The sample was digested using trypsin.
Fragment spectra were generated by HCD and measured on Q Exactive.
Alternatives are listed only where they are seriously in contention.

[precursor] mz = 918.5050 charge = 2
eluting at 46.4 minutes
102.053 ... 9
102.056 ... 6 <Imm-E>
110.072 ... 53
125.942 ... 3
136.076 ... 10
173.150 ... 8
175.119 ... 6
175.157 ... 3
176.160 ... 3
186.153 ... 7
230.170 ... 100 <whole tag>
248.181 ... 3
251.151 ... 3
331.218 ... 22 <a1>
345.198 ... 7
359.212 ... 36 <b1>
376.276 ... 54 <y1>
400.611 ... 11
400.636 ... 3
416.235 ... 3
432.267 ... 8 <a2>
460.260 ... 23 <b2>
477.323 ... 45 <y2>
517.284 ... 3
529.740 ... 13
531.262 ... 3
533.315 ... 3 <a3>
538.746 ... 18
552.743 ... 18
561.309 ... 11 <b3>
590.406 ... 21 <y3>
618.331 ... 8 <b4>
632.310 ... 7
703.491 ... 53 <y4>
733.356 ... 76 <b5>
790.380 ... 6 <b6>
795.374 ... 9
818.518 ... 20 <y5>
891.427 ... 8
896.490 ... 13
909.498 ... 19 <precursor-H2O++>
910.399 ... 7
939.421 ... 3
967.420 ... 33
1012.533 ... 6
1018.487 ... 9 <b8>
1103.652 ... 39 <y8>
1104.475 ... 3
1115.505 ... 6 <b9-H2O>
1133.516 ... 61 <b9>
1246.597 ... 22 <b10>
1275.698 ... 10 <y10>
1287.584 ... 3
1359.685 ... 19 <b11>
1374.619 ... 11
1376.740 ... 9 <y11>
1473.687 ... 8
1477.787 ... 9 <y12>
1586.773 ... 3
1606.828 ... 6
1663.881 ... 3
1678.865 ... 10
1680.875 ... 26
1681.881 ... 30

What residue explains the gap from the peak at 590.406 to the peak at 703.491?
The distance between the peaks is 113.085, which fits the residue mass of leucine or isoleucine (L/I), 113.084.

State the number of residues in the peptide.
Peptide length = 13 residues.

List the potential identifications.
  [+229.1629]-ETTGDGEVDLLTK[+229.1629], probability 99%

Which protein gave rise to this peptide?
ATP binding cassette subfamily F member 2 (Abcf2, A0A096MIV5), residues 50 to 62.

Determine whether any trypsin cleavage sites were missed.
No missed sites.

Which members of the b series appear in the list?
b1, b2, b3, b4, b5, b6, b8, b9, b10 and b11.